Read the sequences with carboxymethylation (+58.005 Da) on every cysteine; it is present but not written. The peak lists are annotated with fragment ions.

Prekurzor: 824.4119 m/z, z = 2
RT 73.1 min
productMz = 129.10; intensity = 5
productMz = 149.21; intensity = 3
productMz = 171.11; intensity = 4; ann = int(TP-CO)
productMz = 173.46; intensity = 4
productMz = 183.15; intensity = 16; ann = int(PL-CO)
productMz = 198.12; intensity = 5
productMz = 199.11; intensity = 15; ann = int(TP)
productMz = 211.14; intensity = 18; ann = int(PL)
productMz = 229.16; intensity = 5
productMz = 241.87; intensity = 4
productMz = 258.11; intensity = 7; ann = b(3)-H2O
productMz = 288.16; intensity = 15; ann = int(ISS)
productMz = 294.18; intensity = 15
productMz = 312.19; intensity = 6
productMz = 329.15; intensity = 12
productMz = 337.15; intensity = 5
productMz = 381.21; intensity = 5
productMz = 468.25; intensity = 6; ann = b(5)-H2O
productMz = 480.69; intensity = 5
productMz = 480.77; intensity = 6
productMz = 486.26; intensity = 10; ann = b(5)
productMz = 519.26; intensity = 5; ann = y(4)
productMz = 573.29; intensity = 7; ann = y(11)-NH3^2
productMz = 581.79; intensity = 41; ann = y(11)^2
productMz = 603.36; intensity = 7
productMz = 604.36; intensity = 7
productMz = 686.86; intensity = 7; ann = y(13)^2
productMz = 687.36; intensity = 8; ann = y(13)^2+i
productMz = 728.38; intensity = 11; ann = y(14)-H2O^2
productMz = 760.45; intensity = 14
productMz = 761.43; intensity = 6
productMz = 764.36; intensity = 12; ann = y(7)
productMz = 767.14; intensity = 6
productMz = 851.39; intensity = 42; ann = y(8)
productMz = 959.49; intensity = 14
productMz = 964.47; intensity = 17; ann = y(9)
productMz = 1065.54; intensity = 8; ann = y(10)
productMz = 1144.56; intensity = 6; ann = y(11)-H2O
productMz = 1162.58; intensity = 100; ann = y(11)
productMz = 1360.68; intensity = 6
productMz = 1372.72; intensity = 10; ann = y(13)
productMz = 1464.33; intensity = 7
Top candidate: SSTPLPTISSSAENTR (0.90)
Chemical formula: C67H114N20O28 | Calculated mass: 1646.8111 Da | Error: -1.1 ppm | Share of listed intensity explained: 71% | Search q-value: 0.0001 | Protein: Lamina-associated polypeptide 2, isoform alpha (TMPO, P42166) | Location: 158-173 | Order not shown by the fragments: S1-T3, P4-L5, S10-A12, E13-R16

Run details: Sample origin: Homo sapiens. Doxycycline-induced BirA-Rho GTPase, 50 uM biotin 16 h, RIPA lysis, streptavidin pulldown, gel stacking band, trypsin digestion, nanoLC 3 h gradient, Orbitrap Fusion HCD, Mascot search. Sample details: material: immortalized podocytes, streptavidin pulldown; treatment: BioID bait Cdc42; genotype: wild type. Protein digestion was performed with trypsin. Source instrument: Orbitrap Fusion.